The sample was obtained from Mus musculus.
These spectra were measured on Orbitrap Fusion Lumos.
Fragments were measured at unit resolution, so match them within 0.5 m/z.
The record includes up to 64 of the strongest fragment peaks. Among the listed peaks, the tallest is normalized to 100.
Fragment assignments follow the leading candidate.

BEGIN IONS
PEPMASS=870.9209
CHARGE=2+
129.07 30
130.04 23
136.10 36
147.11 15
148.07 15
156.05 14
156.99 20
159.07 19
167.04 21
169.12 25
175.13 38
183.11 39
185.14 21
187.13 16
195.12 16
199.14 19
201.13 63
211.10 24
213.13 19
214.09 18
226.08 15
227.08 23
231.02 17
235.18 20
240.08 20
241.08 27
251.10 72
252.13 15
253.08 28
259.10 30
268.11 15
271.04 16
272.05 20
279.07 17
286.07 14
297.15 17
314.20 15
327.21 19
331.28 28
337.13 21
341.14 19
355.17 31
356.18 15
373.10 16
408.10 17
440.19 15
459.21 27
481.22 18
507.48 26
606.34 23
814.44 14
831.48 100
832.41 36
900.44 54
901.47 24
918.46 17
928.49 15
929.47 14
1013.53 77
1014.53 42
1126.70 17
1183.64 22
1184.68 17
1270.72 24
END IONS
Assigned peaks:
y1 +R	175.13
y3 +GV	331.28
y4 +Q	459.21
y5 +F	606.34
y7 +PQ	831.48
b3 +EVG	286.07
b4 +S	373.10
y3-NH3	314.20
y7-NH3	814.44
y8-H3PO4	900.44
y9-H3PO4	1013.53
y9-H3PO4++	507.48
y10-H3PO4	1126.70
y11-H3PO4	1183.64
y12-H3PO4	1270.72
b2-H2O	211.10
b3-H2O	268.11
b4-H2O	355.17
a2	201.13
y7 M+1	832.41
y8-H3PO4 M+1	901.47
y9-H3PO4 M+1	1014.53
Ranking:
1) EVGSSGLLS(ph)PQFQGVR - 0.99
Calculated mass: 1739.8244 Da
Error: +1.7 ppm
Share of listed intensity explained: 45%
Cleavages seen: 7 of 15
Organism: Mus musculus
Observed mass: 1739.827 Da